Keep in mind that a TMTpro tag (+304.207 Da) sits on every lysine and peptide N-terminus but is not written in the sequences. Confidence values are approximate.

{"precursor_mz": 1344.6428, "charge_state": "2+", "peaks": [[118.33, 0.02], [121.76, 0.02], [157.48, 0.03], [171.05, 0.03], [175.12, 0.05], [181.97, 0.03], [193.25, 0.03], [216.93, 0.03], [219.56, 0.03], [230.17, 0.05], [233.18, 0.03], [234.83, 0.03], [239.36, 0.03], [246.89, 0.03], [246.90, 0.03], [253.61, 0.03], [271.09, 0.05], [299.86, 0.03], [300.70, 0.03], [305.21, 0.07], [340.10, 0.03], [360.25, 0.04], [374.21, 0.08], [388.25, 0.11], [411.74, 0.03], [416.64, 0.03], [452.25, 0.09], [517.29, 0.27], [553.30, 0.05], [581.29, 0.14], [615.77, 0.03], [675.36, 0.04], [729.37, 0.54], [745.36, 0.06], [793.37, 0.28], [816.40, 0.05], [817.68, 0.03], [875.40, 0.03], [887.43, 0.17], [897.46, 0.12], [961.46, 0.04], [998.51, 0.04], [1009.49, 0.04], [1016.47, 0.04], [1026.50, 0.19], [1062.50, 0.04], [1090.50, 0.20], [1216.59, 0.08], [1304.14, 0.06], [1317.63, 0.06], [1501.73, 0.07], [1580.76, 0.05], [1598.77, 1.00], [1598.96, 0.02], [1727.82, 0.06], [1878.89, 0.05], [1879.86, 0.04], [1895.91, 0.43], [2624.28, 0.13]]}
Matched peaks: 175.12 [y1], 305.21 [tag ion], 374.21 [y3], 452.25 [b1], 517.29 [b2-CH4SO], 553.30 [a2], 581.29 [b2], 729.37 [b4-CH4SO], 745.36 [y7], 793.37 [b4], 816.40 [y8], 887.43 [y9], 897.46 [b6-CH4SO], 961.46 [b6], 1016.47 [y10], 1026.50 [b7-CH4SO], 1062.50 [a7], 1090.50 [b7], 1216.59 [y12], 1317.63 [y13], 1501.73 [y15], 1580.76 [y16-H2O], 1598.77 [y16], 1727.82 [y17], 1878.89 [y19-NH3], 1895.91 [y19]
Interpretation: M[+15.9949]EPDPAEPPSTTVEAANGAEQAR, very high, 99%
Elemental formula: C105[13C]7H179N29[15N]2O43S
Theoretical neutral mass: 2687.2669 Da
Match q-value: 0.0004
Source protein: Smoothelin (Smtn, Q921U8)
Protein's organism: Mus musculus
Observed mass: 2687.271 Da
Residues the ladder does not order: P3-D4, P5-A6, P9-S10, T12-V13, N17-E20, Q21-A22

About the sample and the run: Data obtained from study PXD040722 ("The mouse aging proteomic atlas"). The sample was taken from Mus musculus. Experimental condition: strain: C57BL/6J; genotype: wild type; mixed in run: ages 6, 15, 24 and 30 months. The peptides result from digestion with trypsin. Instrument: Orbitrap Fusion Lumos.